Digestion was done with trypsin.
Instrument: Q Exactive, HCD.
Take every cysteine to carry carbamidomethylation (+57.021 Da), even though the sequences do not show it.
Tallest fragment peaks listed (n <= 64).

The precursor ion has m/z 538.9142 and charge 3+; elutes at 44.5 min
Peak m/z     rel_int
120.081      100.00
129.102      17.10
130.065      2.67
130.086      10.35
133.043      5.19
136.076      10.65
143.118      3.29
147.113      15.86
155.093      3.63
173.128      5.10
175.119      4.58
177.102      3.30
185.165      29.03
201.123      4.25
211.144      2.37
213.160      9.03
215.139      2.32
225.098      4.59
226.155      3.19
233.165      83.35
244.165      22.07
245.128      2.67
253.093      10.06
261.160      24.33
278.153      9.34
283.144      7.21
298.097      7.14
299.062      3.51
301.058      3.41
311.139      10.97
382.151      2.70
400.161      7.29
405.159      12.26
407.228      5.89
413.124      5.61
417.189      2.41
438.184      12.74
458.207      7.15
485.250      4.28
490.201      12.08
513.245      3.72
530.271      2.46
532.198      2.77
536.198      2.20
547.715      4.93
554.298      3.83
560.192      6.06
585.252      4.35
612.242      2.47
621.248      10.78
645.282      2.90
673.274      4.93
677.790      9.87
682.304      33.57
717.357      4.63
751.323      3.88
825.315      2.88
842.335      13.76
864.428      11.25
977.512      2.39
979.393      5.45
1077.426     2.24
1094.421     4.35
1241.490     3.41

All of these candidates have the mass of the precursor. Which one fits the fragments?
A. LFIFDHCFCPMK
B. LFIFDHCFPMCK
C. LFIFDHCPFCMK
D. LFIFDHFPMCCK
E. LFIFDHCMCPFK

It's C: LFIFDHCPFCMK. How many b and y ions does each candidate match? 13 for A, 13 for B, 15 for C, 11 for D and 12 for E.

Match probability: 0.99
Ion assignments: 120.081 -> imm(F) | 233.165 -> a2 | 682.304 -> y5 | 261.160 -> b2 | 129.102 -> y1-H2O | 147.113 -> y1 | 842.335 -> y6 | 438.184 -> y3 | 405.159 -> int CPF | 490.201 -> y7++ | 621.248 -> y9++ | 130.086 -> y1-NH3 | 253.093 -> int DH | 677.790 -> y10++ | 278.153 -> y2 | 400.161 -> int FDH | 458.207 -> b7-H2O++ | 298.097 -> int HC | 560.192 -> int FDHC | 413.124 -> int DHC | 979.393 -> y7 | 133.043 -> imm(C(cam)) | 547.715 -> y8++ | 225.098 -> int DH-CO | 585.252 -> y4 | 1094.421 -> y8 | 751.323 -> y11++ | 513.245 -> int IFDH | 1241.490 -> y9 | 825.315 -> y6-NH3 | 245.128 -> int PF | 612.242 -> y9-H2O++ | 536.198 -> int PFCM
Likely also present: VLFYFYPK, 2+, precursor 538.80. Ions: 213.160 -> b2 | 244.165 -> y2 | 407.228 -> y3 | 554.298 -> y4 | 717.357 -> y5 | 864.428 -> y6 | 977.512 -> y7